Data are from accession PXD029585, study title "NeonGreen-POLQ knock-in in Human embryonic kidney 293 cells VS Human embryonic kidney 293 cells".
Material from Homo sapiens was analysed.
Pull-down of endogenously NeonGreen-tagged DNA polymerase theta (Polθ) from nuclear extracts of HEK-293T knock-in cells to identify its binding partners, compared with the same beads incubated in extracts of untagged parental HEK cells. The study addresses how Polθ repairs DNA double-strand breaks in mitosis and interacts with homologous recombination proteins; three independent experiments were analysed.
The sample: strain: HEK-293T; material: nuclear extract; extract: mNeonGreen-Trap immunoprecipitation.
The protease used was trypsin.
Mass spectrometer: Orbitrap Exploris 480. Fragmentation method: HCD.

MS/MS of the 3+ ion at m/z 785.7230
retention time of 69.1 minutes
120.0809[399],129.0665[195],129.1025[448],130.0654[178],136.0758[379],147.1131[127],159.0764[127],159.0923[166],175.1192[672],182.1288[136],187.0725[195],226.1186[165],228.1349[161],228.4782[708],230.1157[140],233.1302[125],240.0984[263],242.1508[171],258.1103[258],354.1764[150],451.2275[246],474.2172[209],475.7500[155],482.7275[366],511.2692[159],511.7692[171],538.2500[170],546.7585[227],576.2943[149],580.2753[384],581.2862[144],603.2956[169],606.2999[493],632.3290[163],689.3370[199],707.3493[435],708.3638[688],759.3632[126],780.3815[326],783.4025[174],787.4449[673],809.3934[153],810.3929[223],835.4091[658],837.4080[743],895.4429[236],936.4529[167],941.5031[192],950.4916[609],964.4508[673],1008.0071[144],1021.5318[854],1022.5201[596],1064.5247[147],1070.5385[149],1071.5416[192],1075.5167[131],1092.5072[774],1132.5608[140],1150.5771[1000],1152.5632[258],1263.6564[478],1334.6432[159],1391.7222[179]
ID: NRTSFTQEQIEALEKEFER
Confidence: 99%
Mods: none
Calculated monoisotopic mass: 2354.1503 Da
Error: -1.3 ppm
Cleavages seen: 14 of 18
Taxon: Homo sapiens
Order not shown by the fragments: N1-S4, F17-E18
Peaks accounted for: 175.1192 = y1, 451.2275 = y3, 226.1186 = y3++, 580.2753 = y4, 708.3638 = y5, 837.4080 = y6, 950.4916 = y7, 475.7500 = y7++, 1021.5318 = y8, 511.2692 = y8++, 1150.5771 = y9, 1263.6564 = y10, 632.3290 = y10++, 1391.7222 = y11, 230.1157 = b4++, 606.2999 = b5, 707.3493 = b6, 354.1764 = b6++, 835.4091 = b7, 964.4508 = b8, 482.7275 = b8++, 1092.5072 = b9, 546.7585 = b9++, 603.2956 = b10++, 1334.6432 = b11, 1132.5608 = y9-H2O, 689.3370 = b6-H2O, 474.2172 = b8-NH3++, 538.2500 = b9-NH3++, 936.4529 = a8, 240.0984 = internal QE-H2O, 242.1508 = internal QI, 258.1103 = internal QE, 120.0809 = imm(F), 511.7692 = y8++ iso1